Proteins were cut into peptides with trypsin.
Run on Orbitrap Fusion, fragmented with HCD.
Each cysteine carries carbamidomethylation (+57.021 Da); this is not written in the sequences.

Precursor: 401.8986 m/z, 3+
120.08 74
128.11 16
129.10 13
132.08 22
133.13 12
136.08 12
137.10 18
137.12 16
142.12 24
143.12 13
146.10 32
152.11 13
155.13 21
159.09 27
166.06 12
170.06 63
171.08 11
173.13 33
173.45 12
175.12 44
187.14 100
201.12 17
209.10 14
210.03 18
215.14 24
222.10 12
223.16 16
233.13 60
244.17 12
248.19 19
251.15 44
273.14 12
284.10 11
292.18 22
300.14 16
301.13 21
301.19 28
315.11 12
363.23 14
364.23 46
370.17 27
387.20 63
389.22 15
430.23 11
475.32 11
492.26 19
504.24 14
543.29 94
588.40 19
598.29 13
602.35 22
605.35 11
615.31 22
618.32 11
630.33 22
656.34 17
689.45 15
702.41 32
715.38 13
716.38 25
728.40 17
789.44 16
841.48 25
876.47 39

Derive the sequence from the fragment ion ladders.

Given a precursor m/z of 401.8986 and a charge of 3+, the neutral mass equals 1202.674 Da.

Stepping through the y ions from the C-terminus, beginning from water plus a proton (19.018):
y1 155.13: +136.11 = K(+8.01)
y2 292.18: +137.05 = H
y3 363.23: +71.05 = A
y4 492.26: +129.03 = E
y5 605.35: +113.09 = L/I
y6 702.41: +97.06 = P
y7 789.44: +87.03 = S
y8 876.47: +87.03 = S
The last y ion falls 327.21 short of MH+, which corresponds to a gap of unknown composition

Beginning at a proton (1.007), read the b ions from the N-terminus:
b2 215.14: +214.13 = perhaps L/I + T (order unknown)
b(n) 841.48: +626.34 = a gap of unknown composition
Gap between the last b ion and the whole peptide (MH+, less water): 344.19 = a gap of unknown composition

From b 215.14, y 876.47 and the neutral mass: 113.08 = L/I

From these steps alone: [gap 214.13]LSSPLEAHK[+8.0142]. Mass does not tell L from I, so L stands for either.

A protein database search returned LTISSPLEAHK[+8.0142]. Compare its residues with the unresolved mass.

LT weighs 214.132, for the gap of 214.13.
The peptide's calculated mass is 1202.675 Da.

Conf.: 0.99
Explained peaks:
155.13: y1
292.18: y2
363.23: y3
492.26: y4
605.35: y5
702.41: y6
789.44: y7
876.47: y8
215.14: b2
841.48: b8
137.12: y1-H2O
430.23: y8-NH3(2+)
187.14: a2
602.35: p(2+)